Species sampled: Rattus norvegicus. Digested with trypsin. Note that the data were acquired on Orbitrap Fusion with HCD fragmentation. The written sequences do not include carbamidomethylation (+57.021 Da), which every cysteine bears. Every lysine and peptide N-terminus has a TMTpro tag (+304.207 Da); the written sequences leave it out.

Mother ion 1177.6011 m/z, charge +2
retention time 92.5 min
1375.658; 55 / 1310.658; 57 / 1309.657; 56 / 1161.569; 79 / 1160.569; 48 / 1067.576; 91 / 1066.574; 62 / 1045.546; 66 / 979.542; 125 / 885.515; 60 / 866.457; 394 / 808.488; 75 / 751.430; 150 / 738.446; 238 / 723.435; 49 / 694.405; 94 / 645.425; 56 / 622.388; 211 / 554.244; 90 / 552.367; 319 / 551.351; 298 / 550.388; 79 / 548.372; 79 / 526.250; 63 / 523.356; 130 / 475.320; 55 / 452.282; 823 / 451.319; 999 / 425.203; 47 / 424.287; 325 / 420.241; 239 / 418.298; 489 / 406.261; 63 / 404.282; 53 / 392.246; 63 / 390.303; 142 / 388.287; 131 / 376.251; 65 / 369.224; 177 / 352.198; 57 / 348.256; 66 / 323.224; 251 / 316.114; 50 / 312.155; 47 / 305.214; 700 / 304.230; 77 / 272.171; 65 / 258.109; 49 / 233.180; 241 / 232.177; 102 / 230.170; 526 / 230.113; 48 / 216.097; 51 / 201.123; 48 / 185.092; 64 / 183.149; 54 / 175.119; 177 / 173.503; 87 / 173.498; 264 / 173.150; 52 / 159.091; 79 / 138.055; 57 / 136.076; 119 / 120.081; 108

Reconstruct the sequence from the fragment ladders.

At charge 2+, a precursor m/z of 1177.6011 gives a neutral mass of 2353.188 Da.

Stepping through the y ions from the C-terminus, beginning from water plus a proton (19.018):
y1 451.319: +432.301 = K(+304.21)
y2 552.367: +101.048 = T
y3 738.446: +186.079 = W
y4 885.515: +147.069 = F
y5 1045.546: +160.031 = C(+57.02)
y6 1160.569: +115.023 = D
y8 1375.658: +215.089 = perhaps N + T, or Q + S (order unknown)
MH+ - last y ion: 978.54 = a gap (residues unknown)

With a proton (1.007) as the starting point, the b ladder from the N-terminus reads:
b1 452.282: +451.275 = F with the terminal +304.21
b2 551.351: +99.069 = V
b3 622.388: +71.037 = A
b4 751.430: +129.042 = E
b5 866.457: +115.027 = D
b6 979.542: +113.085 = L/I
b7 1066.574: +87.032 = S
b9 1309.657: +243.083 = perhaps D + Q, or E + N, or G + W (order unknown)

From b 1066.574, y 1160.569 and the neutral mass: 128.06 = Q

Assigned peptide FVAEDLSQDCFWTK, theoretical mass 2353.191 Da. The steps do not tell L from I, so the letters chosen there are not shown by the ladders.

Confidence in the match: very strong, 99%
Identified fragments: y_1+ = 451.319, b_1+ = 452.282, whole tag = 305.214, b_5+ = 866.457, a_1+ = 424.287, y_2+ = 552.367, b_2+ = 551.351, y_3+ = 738.446, b_3+ = 622.388, b_4+ = 751.430, a_2+ = 523.356, b_6+ = 979.542, Imm-F = 120.081, Imm-W = 159.091, y_5+ = 1045.546, b_7+ = 1066.574, y_4+ = 885.515, b_9+ isotope = 1310.658, b_9+ = 1309.657, y_8+ = 1375.658, internal SQ = 216.097, internal AED = 316.114, a_4+ = 723.435, internal LS = 201.123, y_6+ = 1160.569